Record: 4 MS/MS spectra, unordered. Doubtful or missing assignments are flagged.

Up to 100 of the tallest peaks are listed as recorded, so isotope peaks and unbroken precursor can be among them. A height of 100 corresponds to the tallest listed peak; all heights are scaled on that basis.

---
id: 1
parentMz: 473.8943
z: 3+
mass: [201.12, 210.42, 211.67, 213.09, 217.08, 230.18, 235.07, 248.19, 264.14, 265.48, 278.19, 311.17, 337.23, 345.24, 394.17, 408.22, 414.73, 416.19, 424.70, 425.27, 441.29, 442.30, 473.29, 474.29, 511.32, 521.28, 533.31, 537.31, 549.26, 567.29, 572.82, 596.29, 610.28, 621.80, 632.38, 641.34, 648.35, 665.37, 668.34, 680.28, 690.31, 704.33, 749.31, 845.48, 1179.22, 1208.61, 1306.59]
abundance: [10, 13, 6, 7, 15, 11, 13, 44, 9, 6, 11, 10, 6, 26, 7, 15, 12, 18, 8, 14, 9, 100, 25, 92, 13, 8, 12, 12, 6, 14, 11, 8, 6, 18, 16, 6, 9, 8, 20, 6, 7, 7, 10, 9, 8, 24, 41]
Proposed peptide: LSM[Oxidation]EDSK[Label:2H(4)]S[Phospho]PPPK[Label:2H(4)] - 0.80 or LSM[Oxidation]EDS[Phospho]K[Label:2H(4)]SPPPK[Label:2H(4)] - 0.15
The site of the modification is ambiguous.
Ions assigned (first sequence): 201.12 is b2, 230.18 is y2-H2O, 235.07 is internal-SM[Oxidation], 248.19 is y2, 345.24 is y3, 414.73 is y7 2+, 425.27 is y4-NH3, 442.30 is y4, 511.32 is y5-H3PO4, 610.28 is y10 2+, 1208.61 is y11-H3PO4, 1306.59 is y11

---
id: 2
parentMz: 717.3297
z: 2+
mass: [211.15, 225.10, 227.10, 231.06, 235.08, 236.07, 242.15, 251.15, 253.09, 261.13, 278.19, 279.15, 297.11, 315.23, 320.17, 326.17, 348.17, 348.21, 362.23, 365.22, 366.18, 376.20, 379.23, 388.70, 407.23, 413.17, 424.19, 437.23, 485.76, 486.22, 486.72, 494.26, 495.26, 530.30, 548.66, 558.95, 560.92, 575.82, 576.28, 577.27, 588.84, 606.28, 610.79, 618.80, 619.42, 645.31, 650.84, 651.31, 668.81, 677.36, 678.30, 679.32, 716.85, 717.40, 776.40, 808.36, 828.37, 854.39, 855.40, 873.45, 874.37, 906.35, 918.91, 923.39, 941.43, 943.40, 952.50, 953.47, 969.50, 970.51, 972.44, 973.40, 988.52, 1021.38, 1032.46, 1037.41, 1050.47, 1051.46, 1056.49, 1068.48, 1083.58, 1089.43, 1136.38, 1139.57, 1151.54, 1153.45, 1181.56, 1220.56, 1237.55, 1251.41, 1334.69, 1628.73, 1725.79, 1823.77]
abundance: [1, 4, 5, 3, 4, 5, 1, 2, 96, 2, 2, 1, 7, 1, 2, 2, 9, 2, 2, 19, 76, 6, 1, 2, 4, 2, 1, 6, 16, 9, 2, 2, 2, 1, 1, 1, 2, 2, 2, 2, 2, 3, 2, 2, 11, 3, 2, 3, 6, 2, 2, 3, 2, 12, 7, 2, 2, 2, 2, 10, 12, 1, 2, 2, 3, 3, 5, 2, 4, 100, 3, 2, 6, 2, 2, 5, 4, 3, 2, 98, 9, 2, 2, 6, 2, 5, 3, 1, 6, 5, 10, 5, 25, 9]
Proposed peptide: DHLPPPSSAS[Phospho]PSR[Label:13C(6)] - 0.50 or DHLPPPSS[Phospho]ASPSR[Label:13C(6)] - 0.35 or DHLPPPS[Phospho]SASPSR[Label:13C(6)] - 0.10
The site of the modification is ambiguous.
Ions assigned (first sequence): 211.15 is internal-LP, 225.10 is a2, 235.08 is b2-H2O, 251.15 is internal-HL, 253.09 is b2, 348.17 is b3-H2O, 348.21 is internal-HLP, 365.22 is y3, 366.18 is b3, 388.70 is y8-H3PO4 2+, 437.23 is y9-H3PO4 2+, 485.76 is y10-H3PO4 2+, 486.22 is y9 2+, 486.72 is y9 2+ iso1, 776.40 is y8-H3PO4, 873.45 is y9-H3PO4, 874.37 is y8, 970.51 is y10-H3PO4, 1050.47 is y10-H2O, 1051.46 is y10-H2O iso1, 1068.48 is y10, 1083.58 is y11-H3PO4, 1181.56 is y11

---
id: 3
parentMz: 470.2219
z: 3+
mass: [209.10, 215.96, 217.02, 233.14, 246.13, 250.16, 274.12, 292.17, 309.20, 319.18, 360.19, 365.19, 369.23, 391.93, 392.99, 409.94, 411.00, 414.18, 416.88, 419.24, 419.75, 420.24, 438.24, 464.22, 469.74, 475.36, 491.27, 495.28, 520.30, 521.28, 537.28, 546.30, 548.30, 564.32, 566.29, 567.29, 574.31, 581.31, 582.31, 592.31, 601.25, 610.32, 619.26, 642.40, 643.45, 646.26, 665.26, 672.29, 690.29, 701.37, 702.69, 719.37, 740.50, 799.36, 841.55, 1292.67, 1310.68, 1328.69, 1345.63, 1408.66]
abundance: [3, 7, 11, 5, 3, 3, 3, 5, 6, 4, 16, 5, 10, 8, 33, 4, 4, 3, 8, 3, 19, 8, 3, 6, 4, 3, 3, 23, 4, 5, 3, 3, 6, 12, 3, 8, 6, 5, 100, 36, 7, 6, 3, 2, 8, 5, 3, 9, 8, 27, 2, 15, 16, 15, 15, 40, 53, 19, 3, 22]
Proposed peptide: SR[Label:13C(6)]S[Phospho]TTAHSWQR[Label:13C(6)] - 0.70 or SR[Label:13C(6)]ST[Phospho]TAHSWQR[Label:13C(6)] - 0.20 or SR[Label:13C(6)]STT[Phospho]AHSWQR[Label:13C(6)] - 0.10
The site of the modification is ambiguous.
Ions assigned (first sequence): 209.10 is internal-AH, 233.14 is b2-NH3, 246.13 is internal-SW-CO, 250.16 is b2, 274.12 is internal-SW, 292.17 is y2-NH3, 309.20 is y2, 319.18 is b3-H3PO4, 360.19 is y5 2+, 365.19 is b7-H3PO4 2+, 414.18 is b7 2+, 420.24 is b4-H3PO4, 464.22 is precursor-H2O 3+, 495.28 is y3, 521.28 is b5-H3PO4, 582.31 is y4, 592.31 is b6-H3PO4, 601.25 is b5-H2O, 619.26 is b5, 672.29 is b6-H2O, 690.29 is b6, 701.37 is y5-H2O, 719.37 is y5, 1408.66 is precursor

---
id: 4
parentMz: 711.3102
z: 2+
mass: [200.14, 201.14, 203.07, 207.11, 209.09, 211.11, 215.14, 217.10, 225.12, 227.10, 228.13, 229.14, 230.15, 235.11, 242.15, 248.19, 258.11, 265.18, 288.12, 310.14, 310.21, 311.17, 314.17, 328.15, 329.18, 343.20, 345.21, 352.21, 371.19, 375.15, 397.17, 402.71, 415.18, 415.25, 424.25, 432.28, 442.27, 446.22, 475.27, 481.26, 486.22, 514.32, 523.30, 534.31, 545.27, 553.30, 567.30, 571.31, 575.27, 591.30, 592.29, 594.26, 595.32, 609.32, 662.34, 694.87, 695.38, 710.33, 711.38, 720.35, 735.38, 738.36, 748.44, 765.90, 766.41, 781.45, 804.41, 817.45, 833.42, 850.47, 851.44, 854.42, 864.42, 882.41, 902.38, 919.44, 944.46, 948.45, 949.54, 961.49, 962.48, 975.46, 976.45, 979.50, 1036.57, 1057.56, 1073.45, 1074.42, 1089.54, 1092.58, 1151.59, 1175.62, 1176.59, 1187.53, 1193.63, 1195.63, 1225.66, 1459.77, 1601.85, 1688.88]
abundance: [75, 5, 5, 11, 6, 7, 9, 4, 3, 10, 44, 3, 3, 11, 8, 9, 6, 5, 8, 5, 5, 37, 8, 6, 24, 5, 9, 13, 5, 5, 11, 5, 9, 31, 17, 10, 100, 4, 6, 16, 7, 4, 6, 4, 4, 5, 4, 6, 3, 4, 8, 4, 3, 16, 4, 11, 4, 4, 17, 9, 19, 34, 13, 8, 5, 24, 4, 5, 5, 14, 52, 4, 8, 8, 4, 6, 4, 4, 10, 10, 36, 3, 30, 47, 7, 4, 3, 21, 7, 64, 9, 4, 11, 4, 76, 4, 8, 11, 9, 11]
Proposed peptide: FSIGDS[Phospho]PDSSTPK[Label:2H(4)] - 0.90
Ions assigned: 207.11 is a2, 217.10 is b2-H2O, 235.11 is b2, 248.19 is y2, 402.71 is y8-H3PO4 2+, 523.30 is y5, 545.27 is y11-H3PO4 2+, 594.26 is y11 2+, 662.34 is precursor-H3PO4 2+, 735.38 is y7, 804.41 is y8-H3PO4, 902.38 is y8, 919.44 is y9-H3PO4, 976.45 is y10-H3PO4, 1074.42 is y10, 1089.54 is y11-H3PO4, 1176.59 is y12-H3PO4, 1187.53 is y11

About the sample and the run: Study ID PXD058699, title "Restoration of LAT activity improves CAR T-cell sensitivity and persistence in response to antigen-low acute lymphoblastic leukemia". Source species: Homo sapiens. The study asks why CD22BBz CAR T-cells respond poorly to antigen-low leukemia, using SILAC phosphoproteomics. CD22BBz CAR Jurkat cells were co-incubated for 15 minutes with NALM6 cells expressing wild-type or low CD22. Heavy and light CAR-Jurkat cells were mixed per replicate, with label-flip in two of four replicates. Protein cleavage by trypsin. The data come from Q Exactive HF-X. Fragments with a clear isotope pattern were recalculated as singly charged ions.